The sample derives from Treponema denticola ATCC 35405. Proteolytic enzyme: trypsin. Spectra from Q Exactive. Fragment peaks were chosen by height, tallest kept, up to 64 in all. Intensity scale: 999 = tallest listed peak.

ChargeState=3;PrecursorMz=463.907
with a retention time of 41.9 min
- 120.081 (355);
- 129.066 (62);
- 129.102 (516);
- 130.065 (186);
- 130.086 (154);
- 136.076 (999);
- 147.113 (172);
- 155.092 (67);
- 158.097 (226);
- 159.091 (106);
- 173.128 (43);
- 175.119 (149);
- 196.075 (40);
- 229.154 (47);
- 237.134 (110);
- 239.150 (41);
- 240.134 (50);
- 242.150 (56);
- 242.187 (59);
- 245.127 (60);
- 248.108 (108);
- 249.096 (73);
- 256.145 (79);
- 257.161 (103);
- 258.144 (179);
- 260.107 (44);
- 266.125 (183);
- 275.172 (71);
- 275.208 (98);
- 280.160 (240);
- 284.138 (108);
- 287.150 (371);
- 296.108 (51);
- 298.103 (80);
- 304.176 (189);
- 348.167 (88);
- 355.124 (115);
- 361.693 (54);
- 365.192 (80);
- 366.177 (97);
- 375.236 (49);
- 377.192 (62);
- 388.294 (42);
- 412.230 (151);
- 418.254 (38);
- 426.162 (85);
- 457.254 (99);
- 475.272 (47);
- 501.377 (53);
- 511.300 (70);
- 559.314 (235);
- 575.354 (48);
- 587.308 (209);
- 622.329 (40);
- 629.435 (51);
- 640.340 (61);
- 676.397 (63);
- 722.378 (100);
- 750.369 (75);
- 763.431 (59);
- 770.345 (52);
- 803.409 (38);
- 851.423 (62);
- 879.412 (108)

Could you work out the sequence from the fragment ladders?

From precursor m/z 463.907 and charge 3+, the neutral mass comes to 1388.699 Da.

Start at 19.018 (water plus a proton) and follow the y series from the C-terminus:
y1 147.113: +128.095 = K
y2 275.172: +128.059 = Q
y3 412.230: +137.058 = H
y4 511.300: +99.070 = V
y5 640.340: +129.040 = E
y6 803.409: +163.069 = Y
Last y ion to whole peptide (MH+): 586.30 = a gap of unknown composition

The b-ion series, read from the N-terminus, with a start of 1.007 (one proton):
b2 304.176: +303.169 = a gap that fits F + R (order open)
b4 587.308: +283.132 = a gap that fits P + W (order open)
b5 750.369: +163.061 = Y
b6 879.412: +129.043 = E

What the steps support is <gap 303.169><gap 283.132>YEVHQK; they leave the rest open.

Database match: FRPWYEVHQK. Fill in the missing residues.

303.169 = FR (calculated 303.170)
283.132 = PW (calculated 283.132)
The peptide's calculated mass is 1388.699 Da.

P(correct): 99%
Fragment assignments: 120.081 imm F; 129.102 y1-H2O; 130.086 y1-NH3; 136.076 imm Y; 147.113 y1; 159.091 imm W; 237.134 VH internal; 256.145 PW-CO internal; 257.161 y2-H2O; 258.144 y2-NH3; 266.125 HQ internal; 275.172 y2; 284.138 PW internal; 287.150 b2-NH3; 304.176 b2; 348.167 EVH-H2O internal; 365.192 VHQ internal; 366.177 EVH internal; 412.230 y3; 511.300 y4; 559.314 a4; 587.308 b4; 622.329 y5-H2O; 640.340 y5; 722.378 a5; 750.369 b5; 803.409 y6; 851.423 a6; 879.412 b6